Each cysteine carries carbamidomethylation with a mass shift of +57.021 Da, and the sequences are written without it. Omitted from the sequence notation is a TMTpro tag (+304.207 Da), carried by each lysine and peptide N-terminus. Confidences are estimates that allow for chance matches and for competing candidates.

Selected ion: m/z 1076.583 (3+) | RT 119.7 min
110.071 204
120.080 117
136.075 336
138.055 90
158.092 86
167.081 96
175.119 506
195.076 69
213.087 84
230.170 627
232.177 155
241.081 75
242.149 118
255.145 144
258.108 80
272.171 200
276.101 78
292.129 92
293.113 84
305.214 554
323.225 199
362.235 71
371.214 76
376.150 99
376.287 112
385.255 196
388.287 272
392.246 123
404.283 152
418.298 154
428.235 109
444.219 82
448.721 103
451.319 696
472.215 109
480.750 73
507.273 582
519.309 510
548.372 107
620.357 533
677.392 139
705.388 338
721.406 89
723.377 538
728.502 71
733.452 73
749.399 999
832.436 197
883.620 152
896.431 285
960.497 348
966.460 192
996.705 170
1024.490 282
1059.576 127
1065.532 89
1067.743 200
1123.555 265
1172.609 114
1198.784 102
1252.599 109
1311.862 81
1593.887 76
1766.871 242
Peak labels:
| m/z | ion |
|---|---|
| 136.075 | Y immonium |
| 305.214 | tag ion |
| 392.246 | b1 |
| 451.319 | y1 |
| 507.273 | b2 |
| 620.357 | b3 |
| 721.406 | a4 |
| 749.399 | b4 |
| 832.436 | b5-CH4SO |
| 883.620 | y2 |
| 896.431 | b5 |
| 960.497 | b6-CH4SO |
| 996.705 | y3 |
| 1024.490 | b6 |
| 1067.743 | y4 |
| 1123.555 | b7-CH4SO |
| 1198.784 | y5 |
| 1252.599 | b8-CH4SO |
| 1311.862 | y6 |
Peptide call: SDLEM(+15.99)QYETLQEELMALKK (99%)
Mods: oxidation on M5 | Elemental formula: C123[13C]21H238N26[15N]6O45S2 | Bonds covered: 12 of 18 | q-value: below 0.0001 | Order taken from the database: Y7-E13

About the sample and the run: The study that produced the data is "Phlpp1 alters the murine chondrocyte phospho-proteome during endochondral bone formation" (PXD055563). The sample was obtained from Mus musculus. Experimental condition: material: chondrocytes; extract: total protein (unenriched); fraction: 05. Protease: trypsin. Acquired on Orbitrap Fusion Lumos.